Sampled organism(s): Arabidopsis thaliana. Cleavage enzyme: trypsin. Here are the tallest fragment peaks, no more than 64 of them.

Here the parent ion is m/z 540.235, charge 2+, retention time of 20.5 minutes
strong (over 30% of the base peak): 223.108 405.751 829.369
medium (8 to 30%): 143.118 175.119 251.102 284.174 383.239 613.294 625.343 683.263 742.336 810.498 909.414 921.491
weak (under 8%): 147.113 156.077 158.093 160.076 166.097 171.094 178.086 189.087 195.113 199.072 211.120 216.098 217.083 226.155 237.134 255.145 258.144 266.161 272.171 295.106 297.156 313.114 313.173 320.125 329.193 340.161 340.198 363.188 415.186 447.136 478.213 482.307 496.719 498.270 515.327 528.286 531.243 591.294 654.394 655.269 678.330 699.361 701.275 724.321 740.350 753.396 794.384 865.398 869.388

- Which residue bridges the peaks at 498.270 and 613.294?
  The gap amounts to 115.024; the matching residue is aspartate (D) at residue mass 115.027.

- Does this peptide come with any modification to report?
  No modifications to list.

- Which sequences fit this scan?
  SYSEDDVHK
Posterior probability: 99%
Runners-up: none

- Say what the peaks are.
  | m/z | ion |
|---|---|
| 147.113 | y1 |
| 189.087 | int SE-CO |
| 199.072 | int SE-H2O |
| 217.083 | int SE |
| 223.108 | a2 |
| 237.134 | int VH |
| 251.102 | b2 |
| 266.161 | y2-H2O |
| 284.174 | y2 |
| 320.125 | b3-H2O |
| 383.239 | y3 |
| 415.186 | y7 2+ |
| 447.136 | int SEDD |
| 496.719 | y8 2+ |
| 498.270 | y4 |
| 613.294 | y5 |
| 724.321 | y6-H2O |
| 742.336 | y6 |
| 829.369 | y7 |

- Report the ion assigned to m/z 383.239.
  m/z 383.239, ion y3, the last 3 residues (VHK), charge 1+.